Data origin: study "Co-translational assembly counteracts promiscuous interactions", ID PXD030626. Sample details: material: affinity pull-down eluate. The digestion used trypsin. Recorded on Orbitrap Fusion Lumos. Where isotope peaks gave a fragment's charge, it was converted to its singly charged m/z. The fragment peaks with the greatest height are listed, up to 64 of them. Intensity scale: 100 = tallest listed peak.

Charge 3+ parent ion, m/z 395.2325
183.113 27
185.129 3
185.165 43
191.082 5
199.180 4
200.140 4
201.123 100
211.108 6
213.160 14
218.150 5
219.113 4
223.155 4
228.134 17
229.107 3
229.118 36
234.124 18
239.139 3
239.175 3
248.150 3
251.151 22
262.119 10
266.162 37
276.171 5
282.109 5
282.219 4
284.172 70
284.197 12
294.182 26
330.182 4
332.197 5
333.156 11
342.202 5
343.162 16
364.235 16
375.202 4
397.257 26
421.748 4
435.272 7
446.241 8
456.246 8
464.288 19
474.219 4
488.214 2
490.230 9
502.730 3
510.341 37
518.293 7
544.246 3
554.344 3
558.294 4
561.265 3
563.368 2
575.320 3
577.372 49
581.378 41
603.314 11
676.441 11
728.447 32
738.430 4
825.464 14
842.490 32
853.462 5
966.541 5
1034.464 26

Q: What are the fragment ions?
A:
ion	m/z
y2	284.172
y3	397.257
y4	510.341
y5	581.378
y6	728.447
y7	842.490
y7^2+	421.748
b2	229.118
b3	342.202
b4	456.246
b5	603.314
y2-H2O	266.162
y7-NH3	825.464
b2-H2O	211.108
a2	201.123
a5	575.320
internal AL	185.129
internal LN-CO	200.140
internal FA	219.113
internal IH-CO	223.155
internal LN	228.134
internal NF-CO	234.124
internal IH	251.151
internal NF	262.119
internal FAL	332.197
internal NFA	333.156
internal DLN	343.162
internal LIH	364.235
internal LNF	375.202
internal ALIH	435.272
internal LNFA	446.241
internal DLNF	490.230

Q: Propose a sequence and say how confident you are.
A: LDLNFALIHK
P(correct): 0.99

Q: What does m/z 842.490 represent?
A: The ion observed at m/z 842.490 is y7. It represents the last 7 residues (NFALIHK), charge 1+.